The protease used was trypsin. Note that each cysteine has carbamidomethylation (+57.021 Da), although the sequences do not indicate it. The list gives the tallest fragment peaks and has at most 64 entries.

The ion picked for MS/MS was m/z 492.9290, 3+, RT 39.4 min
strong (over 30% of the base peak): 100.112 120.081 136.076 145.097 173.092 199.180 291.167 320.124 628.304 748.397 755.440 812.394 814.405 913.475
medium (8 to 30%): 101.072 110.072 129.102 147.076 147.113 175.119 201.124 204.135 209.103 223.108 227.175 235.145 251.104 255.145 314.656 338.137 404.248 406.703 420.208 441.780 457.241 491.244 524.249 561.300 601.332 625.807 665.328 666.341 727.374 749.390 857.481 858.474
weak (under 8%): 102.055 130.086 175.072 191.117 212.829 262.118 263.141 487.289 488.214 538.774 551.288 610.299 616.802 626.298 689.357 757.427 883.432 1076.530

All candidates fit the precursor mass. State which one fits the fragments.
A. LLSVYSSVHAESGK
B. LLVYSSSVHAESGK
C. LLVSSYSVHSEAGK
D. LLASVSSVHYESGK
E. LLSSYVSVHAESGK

Answer: E
Looking at matched b and y ions, we get 11 for A, 11 for B, 9 for C, 6 for D and 15 for E.

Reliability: 0.99
Assigned peaks: 147.113 is y1 | 204.135 is y2 | 291.167 is y3 | 420.208 is y4 | 491.244 is y5 | 628.304 is y6 | 314.656 is y6^2 | 727.374 is y7 | 814.405 is y8 | 913.475 is y9 | 457.241 is y9^2 | 1076.530 is y10 | 538.774 is y10^2 | 625.807 is y12^2 | 227.175 is b2 | 129.102 is y1-H2O | 130.086 is y1-NH3 | 610.299 is y6-H2O | 616.802 is y12-H2O^2 | 199.180 is a2 | 147.076 is int(SS-CO) | 175.072 is int(SS) | 201.124 is int(LS) | 209.103 is int(HA) | 223.108 is int(SY-CO) | 235.145 is int(YV-CO) | 251.104 is int(SY) | 263.141 is int(YV) | 320.124 is int(SSY-H2O) | 338.137 is int(SSY) | 102.055 is imm. E | 110.072 is imm. H | 136.076 is imm. Y